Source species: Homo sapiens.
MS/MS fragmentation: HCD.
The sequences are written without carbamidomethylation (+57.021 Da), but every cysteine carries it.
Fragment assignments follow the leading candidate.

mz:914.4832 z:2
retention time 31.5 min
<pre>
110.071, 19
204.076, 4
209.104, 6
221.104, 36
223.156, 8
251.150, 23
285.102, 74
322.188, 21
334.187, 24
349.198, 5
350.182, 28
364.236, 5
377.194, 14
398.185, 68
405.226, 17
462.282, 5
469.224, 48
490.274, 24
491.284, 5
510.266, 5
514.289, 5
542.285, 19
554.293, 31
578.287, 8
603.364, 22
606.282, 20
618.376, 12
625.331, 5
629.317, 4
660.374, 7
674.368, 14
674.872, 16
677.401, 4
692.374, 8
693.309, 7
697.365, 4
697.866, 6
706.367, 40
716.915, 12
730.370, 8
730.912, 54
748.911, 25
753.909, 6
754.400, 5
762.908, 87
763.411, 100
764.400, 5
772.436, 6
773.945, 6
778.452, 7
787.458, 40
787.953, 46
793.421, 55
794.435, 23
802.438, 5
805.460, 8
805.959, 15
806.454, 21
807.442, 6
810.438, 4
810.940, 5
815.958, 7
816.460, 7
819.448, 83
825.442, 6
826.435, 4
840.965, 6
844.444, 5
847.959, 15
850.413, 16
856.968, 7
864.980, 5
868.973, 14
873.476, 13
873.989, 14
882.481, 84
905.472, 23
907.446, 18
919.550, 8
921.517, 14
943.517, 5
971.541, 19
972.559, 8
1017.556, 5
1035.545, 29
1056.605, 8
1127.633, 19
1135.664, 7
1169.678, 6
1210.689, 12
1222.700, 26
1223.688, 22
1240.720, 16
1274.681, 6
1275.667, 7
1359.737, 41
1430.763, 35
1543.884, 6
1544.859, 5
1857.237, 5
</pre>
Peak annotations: [(554.293, "y5"), (625.331, "y6 +A"), (793.421, "y8 +PA"), (921.517, "y9 +K"), (1359.737, "y13"), (1430.763, "y14 +A"), (772.436, "y15++ +L"), (840.965, "y16++ +H"), (285.102, "b2 +M(ox)H"), (398.185, "b3 +L"), (469.224, "b4 +A"), (606.282, "b5 +H"), (693.309, "b6 +S"), (907.446, "b8 +TL"), (1035.545, "b9 +K"), (1274.681, "b12 +PAA"), (706.367, "b13++ +H"), (762.908, "b14++ +L"), (819.448, "b15++ +I"), (847.959, "b16++ +G"), (221.104, "b2-CH4SO"), (334.187, "b3-CH4SO"), (405.226, "b4-CH4SO"), (542.285, "b5-CH4SO"), (971.541, "b9-CH4SO"), (629.317, "b12-NH3++"), (697.365, "b13-H2O++"), (753.909, "b14-H2O++"), (754.400, "b14-NH3++"), (810.438, "b15-H2O++"), (810.940, "b15-NH3++"), (578.287, "a5"), (882.481, "parent-CH4SO++"), (905.472, "parent-H2O++"), (209.104, "int AH"), (223.156, "int HL-CO"), (251.150, "int HL"), (322.188, "int HLA"), (364.236, "int HLI"), (377.194, "int PAAH"), (490.274, "int PAAHL"), (603.364, "int PAAHLI"), (110.071, "immonium H"), (697.866, "b13-H2O++ M+1"), (763.411, "b14++ M+1")]
Candidate peptides: {"M(ox)HLAHSTLKPAAHLIGD": 0.99}
PTMs: oxidation on M1
Elemental formula: C80H130N24O23S
Calculated monoisotopic mass: 1826.9461 Da
Matched intensity: 64%
Bonds covered: 14 of 16
Protein: Lymphotoxin-alpha (LTA, P01374)
Protein positions: 54-70
Protein's organism: Homo sapiens
Measured neutral mass: 1826.952 Da
Residues whose order the peaks leave open: T7-L8, P10-A11